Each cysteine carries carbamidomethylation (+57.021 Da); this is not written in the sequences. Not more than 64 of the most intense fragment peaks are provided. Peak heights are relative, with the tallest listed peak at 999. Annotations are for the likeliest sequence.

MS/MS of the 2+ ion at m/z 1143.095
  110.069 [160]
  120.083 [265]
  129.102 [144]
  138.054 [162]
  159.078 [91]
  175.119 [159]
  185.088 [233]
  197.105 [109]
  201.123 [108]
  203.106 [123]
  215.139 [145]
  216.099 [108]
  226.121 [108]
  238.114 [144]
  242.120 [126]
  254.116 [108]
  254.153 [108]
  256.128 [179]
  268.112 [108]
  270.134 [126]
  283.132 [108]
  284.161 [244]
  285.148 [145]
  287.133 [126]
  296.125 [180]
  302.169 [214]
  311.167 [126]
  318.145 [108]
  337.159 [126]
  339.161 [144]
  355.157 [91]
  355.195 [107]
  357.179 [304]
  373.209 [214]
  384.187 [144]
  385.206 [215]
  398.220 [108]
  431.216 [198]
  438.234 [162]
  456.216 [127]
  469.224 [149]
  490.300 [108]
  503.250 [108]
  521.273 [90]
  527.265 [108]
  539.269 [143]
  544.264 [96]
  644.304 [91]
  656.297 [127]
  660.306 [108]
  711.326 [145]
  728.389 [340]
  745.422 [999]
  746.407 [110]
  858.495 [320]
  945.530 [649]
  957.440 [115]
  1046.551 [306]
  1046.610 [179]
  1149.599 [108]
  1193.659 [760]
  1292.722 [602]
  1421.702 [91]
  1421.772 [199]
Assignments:
y1 +R	175.119
y4 +TLT	490.300
y7 +PGT	745.422
y8 +L	858.495
y9 +S	945.530
y11 +FT	1193.659
y12 +V	1292.722
y13 +E	1421.772
b2 +TT	203.106
b3 +V	302.169
b4 +A	373.209
y7-NH3	728.389
b3-H2O	284.161
b4-H2O	355.195
GT internal	159.078
TV internal	201.123
TL internal	215.139
PGT internal	256.128
PGTT internal	357.179
TTEV internal	431.216
immonium F	120.083
ID: TTVATTSTTEVFTSLPGTTLTR - 0.99
Modifications: none
Bonds covered: 11 of 21
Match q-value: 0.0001
Protein match: Sperm equatorial segment protein 1 (SPESP1, G1TZA8)
Protein's organism: Oryctolagus cuniculus
Neutral mass: 2284.175 Da

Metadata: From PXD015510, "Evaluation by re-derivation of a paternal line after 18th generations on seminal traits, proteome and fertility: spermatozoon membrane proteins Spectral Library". Taxonomy: Oryctolagus cuniculus cuniculus. Experimental condition: strain: paternal line R; material: spermatozoa. The protein sample was treated with trypsin for digestion. Instrument used: TripleTOF 5600.